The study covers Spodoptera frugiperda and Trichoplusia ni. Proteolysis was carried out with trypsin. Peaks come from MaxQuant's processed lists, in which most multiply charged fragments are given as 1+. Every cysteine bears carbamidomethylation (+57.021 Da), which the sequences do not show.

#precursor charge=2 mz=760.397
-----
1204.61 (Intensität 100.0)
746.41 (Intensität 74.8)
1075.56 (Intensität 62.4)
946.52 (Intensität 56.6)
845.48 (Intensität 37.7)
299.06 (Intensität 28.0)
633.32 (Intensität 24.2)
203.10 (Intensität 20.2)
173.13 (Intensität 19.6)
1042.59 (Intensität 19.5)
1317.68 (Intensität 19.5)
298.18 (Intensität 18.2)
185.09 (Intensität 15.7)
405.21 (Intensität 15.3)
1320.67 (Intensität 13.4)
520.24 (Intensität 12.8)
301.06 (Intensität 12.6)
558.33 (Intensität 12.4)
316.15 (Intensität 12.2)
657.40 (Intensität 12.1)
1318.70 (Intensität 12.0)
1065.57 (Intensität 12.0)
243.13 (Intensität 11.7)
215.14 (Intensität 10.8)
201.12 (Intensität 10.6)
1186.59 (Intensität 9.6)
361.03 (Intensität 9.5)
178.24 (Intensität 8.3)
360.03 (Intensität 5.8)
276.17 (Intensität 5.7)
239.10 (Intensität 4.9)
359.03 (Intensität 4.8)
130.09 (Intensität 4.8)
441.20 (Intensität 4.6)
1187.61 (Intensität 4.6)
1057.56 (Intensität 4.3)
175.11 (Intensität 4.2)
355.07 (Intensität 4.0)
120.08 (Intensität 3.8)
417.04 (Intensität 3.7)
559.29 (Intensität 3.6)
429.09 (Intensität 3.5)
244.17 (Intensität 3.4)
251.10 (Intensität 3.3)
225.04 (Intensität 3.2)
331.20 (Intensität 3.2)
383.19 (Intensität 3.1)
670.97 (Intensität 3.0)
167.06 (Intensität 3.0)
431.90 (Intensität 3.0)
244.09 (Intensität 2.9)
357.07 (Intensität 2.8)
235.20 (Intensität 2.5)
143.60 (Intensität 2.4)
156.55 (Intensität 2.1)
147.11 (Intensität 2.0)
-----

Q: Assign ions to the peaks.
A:
276.17 y2 +TR
405.21 y3 +E
520.24 y4 +D
633.32 y5 +I
746.41 y6 +I
845.48 y7 +V
946.52 y8 +T
1075.56 y9 +E
1204.61 y10 +E
1317.68 y11 +I
203.10 b2 +TT
1057.56 y9-H2O
1186.59 y10-H2O
185.09 b2-H2O
298.18 b3-H2O
175.11 a2
173.13 internal TV-CO
201.12 internal TV
215.14 internal TI
243.13 internal IE

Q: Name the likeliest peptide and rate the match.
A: TTIEETVIIDETR (confident)